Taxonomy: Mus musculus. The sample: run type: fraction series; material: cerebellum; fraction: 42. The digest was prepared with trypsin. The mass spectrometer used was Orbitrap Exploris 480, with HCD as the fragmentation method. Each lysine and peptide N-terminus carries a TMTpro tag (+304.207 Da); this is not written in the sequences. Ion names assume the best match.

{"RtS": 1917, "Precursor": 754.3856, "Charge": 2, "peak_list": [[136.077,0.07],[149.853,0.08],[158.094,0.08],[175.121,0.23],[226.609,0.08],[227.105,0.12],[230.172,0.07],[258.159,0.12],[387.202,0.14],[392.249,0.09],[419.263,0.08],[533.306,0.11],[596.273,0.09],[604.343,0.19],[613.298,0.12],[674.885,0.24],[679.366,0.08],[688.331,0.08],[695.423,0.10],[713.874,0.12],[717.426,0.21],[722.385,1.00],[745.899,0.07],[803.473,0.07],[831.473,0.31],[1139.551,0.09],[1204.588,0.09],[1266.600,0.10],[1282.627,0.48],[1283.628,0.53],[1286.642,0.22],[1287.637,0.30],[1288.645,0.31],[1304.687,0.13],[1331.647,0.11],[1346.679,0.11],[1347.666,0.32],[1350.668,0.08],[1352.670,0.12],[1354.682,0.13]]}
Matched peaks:
y1: 175.121
b1: 419.263
b2: 533.306
b3: 604.343
b4: 717.426
b5: 831.473
y1-NH3: 158.094
y2-CH4SO: 258.159
y3-CH4SO: 387.202
y5-CH4SO: 613.298
a5: 803.473
p-CH4SO^2: 722.385
Proposed peptides:
- NNALNPEEM[+15.9949]R [99%]
Mods: oxidation on M9
Molecular formula: C55[13C]7H103N17[15N]2O22S
Monoisotopic mass: 1506.7421 Da
Precursor error: +9.6 ppm
Explained intensity: 38%
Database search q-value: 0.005
Protein: Importin subunit alpha-7 (Kpna6, O35345)
Observed mass: 1506.757 Da
Residues the ladder does not order: P6-M9